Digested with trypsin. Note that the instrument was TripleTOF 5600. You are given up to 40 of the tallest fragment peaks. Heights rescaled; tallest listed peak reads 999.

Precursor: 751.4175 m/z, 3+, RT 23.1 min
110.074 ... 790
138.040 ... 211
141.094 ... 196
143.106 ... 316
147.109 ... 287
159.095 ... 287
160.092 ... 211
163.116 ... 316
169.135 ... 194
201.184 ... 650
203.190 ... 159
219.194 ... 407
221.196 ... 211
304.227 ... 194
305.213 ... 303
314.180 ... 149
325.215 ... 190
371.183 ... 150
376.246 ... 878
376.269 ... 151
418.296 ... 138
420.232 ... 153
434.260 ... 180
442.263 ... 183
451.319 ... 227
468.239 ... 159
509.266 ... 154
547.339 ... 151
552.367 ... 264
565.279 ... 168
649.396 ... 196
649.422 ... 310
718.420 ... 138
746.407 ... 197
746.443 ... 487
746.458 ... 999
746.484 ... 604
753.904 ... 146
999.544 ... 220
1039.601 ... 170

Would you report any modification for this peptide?
Yes. The peptide carries the following: an iTRAQ 8-plex tag on the N-terminus and an iTRAQ 8-plex tag on K16.

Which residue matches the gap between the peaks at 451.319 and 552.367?
They sit 101.048 apart, and that matches threonine (T) (residue mass 101.048).

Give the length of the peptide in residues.
A total of 16 residues.

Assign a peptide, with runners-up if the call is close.
[+304.2054]-APSWPVGVDGVHPPTK[+304.2054]
Match probability: 99%

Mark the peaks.
- y1, 451.32
- y2, 552.37
- y3, 649.42
- y3++, 325.22
- y4, 746.46
- y5++, 442.26
- y7, 1039.60
- b1, 376.25
- b4, 746.41
- b7, 999.54
- b12++, 753.90
- int. PVGVD, 468.24
- immonium H, 110.07

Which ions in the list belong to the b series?
b1, b4, b7 and b12.

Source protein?
DhaL domain-containing protein (Ahy_B05g075609, A0A444Z1J4), residues 664 to 679 (not unique: other genes encoding it, 2).